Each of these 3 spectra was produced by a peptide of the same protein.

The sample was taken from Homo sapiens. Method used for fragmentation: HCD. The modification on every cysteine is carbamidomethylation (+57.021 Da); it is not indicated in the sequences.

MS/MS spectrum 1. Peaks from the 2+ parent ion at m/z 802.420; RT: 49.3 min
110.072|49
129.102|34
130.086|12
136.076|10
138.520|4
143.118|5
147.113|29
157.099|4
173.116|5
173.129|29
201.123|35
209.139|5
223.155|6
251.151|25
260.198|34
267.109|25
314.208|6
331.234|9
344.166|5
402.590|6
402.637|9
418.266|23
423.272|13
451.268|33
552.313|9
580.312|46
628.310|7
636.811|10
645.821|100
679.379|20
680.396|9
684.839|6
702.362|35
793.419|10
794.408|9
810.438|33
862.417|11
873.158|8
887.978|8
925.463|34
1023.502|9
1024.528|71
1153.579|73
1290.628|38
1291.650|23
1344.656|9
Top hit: SLLHEVDTQYSALK
Chance of being right: 0.99
Peaks accounted for: y1+ at 147.113, y2+ at 260.198, y3+ at 331.234, y4+ at 418.266, y7+ at 810.438, y8+ at 925.463, y9+ at 1024.528, y10+ at 1153.579, y11+ at 1290.628, y11++ at 645.821, y12++ at 702.362, b2+ at 201.123, b3+ at 314.208, b4+ at 451.268, b5+ at 580.312, b6+ at 679.379, b7+ at 794.408, b12+ at 1344.656, y1-H2O+ at 129.102, y1-NH3+ at 130.086, y11-H2O++ at 636.811, a2+ at 173.129, a4+ at 423.272, a5+ at 552.313, parent-H2O++ at 793.419, int LH-CO at 223.155, int LH at 251.151, int HE at 267.109, H immonium at 110.072, Y immonium at 136.076

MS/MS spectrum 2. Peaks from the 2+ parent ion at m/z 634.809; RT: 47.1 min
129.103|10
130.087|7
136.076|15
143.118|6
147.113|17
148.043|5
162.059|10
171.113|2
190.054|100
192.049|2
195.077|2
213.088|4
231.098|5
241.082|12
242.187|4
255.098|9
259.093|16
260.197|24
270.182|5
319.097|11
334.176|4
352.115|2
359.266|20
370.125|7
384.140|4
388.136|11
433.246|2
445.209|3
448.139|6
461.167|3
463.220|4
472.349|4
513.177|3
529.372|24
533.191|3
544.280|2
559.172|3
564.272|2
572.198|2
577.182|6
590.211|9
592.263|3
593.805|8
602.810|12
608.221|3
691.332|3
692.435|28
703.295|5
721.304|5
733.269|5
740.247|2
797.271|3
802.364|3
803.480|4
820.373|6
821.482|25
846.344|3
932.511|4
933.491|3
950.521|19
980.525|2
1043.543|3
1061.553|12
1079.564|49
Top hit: (ac)-M(ox)EEEYGLVLK
Chance of being right: 0.99
Peaks accounted for: y1+ at 147.113, y2+ at 260.197, y3+ at 359.266, y4+ at 472.349, y5+ at 529.372, y6+ at 692.435, y7+ at 821.482, y8+ at 950.521, y9+ at 1079.564, b1+ at 190.054, b2+ at 319.097, b3+ at 448.139, b4+ at 577.182, b5+ at 740.247, b6+ at 797.271, y1-H2O+ at 129.103, y1-NH3+ at 130.087, y2-H2O+ at 242.187, y8-H2O+ at 932.511, y8-NH3+ at 933.491, y9-H2O+ at 1061.553, b2-CH4SO+ at 255.098, b3-CH4SO+ at 384.140, b4-H2O+ at 559.172, b6-CH4SO+ at 733.269, a1+ at 162.059, parent-CH4SO++ at 602.810, int GL-CO at 143.118, int GL at 171.113, int EE-CO at 231.098, int EE-H2O at 241.082, int EE at 259.093, int GLV at 270.182, int YGL at 334.176, int EEE-H2O at 370.125, int EEE at 388.136, int YGLV at 433.246, int EYGL at 463.220, Y immonium at 136.076

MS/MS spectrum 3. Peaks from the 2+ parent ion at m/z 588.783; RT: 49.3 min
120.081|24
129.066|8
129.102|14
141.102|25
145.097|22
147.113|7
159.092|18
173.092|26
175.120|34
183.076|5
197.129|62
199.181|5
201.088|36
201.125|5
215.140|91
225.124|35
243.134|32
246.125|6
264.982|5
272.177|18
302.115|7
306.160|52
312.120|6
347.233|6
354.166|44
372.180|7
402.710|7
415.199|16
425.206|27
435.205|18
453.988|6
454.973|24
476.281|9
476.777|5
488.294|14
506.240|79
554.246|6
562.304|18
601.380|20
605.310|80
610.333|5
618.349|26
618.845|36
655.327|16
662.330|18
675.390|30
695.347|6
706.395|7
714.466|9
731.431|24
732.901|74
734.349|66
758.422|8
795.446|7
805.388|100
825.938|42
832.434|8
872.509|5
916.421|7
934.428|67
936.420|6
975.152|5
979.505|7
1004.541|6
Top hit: ELEAEVAEMR
Chance of being right: 0.99
Peaks accounted for: y1+ at 175.120, y2+ at 306.160, y3+ at 435.205, y4+ at 506.240, y5+ at 605.310, y6+ at 734.349, y7+ at 805.388, y8+ at 934.428, b2+ at 243.134, b3+ at 372.180, y8-H2O+ at 916.421, b2-H2O+ at 225.124, b3-H2O+ at 354.166, b4-H2O+ at 425.206, b5-H2O+ at 554.246, a2+ at 215.140, int EA-CO at 173.092, int EA-H2O at 183.076, int EA at 201.088

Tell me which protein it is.
Cerebellar degeneration-related protein 2 (CDR2, Q01850).

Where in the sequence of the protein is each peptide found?
MEEEYGLVLK (219-228), ELEAEVAEMR (249-258), SLLHEVDTQYSALK (344-357).

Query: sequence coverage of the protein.
The coverage comes to 34 of 454 residues, or 7%.